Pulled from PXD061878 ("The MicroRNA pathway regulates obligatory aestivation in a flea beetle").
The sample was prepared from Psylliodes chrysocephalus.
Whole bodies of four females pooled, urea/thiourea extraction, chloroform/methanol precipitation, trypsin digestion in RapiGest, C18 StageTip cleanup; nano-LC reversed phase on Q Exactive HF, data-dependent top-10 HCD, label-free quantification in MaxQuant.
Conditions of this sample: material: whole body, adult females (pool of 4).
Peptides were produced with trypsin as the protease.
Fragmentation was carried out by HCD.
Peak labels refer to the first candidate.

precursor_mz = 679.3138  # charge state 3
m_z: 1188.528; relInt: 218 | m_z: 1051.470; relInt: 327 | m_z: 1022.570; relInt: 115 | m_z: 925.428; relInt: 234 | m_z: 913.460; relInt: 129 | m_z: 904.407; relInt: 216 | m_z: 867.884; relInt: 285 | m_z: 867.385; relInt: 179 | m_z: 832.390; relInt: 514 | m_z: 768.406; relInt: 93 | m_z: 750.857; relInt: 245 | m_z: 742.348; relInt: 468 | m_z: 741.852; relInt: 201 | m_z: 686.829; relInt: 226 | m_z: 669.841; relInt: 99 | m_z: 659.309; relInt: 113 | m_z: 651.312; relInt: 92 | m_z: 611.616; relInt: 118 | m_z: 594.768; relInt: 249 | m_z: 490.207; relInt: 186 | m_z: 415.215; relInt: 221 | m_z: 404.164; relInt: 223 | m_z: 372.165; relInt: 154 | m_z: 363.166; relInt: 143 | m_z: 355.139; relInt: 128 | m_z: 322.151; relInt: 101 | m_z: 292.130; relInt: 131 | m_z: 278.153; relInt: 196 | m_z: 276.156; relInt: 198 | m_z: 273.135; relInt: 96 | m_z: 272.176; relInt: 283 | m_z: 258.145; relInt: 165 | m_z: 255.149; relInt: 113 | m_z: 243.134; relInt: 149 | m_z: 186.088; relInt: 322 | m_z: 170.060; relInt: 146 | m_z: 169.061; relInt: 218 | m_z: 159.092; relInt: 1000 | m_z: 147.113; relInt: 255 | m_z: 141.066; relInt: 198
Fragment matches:
y1: 147.113
y2: 278.153
y3: 415.215
y7: 904.407
y8: 1051.470
y9: 1188.528
y9^2: 594.768
y10^2: 651.312
y11^2: 686.829
b2: 186.088
b3: 372.165
y12-H2O^2: 742.348
b2-NH3: 169.061
b3-NH3: 355.139
Imm-W: 159.092
Possible peptides:
#1 ANWYEALHFC[+57.0215]ESIHMK | 0.90
Chemical formula: C92H130N24O25S2
Theoretical neutral mass: 2034.9080 Da
Error: +5.7 ppm
Backbone bonds with an ion: 10 of 15
Residues whose order the peaks leave open: A1-N2, Y4-E5, C10-I13